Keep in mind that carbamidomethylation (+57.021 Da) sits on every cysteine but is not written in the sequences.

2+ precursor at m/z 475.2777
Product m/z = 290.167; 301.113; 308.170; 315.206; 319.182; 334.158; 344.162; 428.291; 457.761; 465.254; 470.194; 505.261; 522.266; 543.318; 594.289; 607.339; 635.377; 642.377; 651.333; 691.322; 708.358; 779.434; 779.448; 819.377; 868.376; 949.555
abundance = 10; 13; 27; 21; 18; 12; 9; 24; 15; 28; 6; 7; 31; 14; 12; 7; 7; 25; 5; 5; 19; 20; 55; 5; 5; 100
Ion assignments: 315.21 -> y3 +PAK; 428.29 -> y4 +I; 543.32 -> y5 +D; 642.38 -> y6 +V; 779.43 -> y7 +H; 308.17 -> b3 +GIH; 522.27 -> b5 +VD
Candidates, best first:
- GIHVDIPAK (99%)
Mods: none
Error: +1.7 ppm
Explained intensity: 32%
Protein match: Electron transfer flavoprotein subunit beta (XELAEV_18036318mg, A0A974HDC5)
Protein positions: 85-93
Neutral mass: 948.541 Da

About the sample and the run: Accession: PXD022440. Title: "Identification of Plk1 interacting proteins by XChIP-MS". Organism of origin: Xenopus laevis. Conditions of this sample: material: chromatin immunoprecipitate from sperm nuclei replicated in egg extract; extract: formaldehyde cross-linked chromatin immunoprecipitation, in-gel tryptic digest. Cleavage enzyme: trypsin. The instrument was TripleTOF 4600.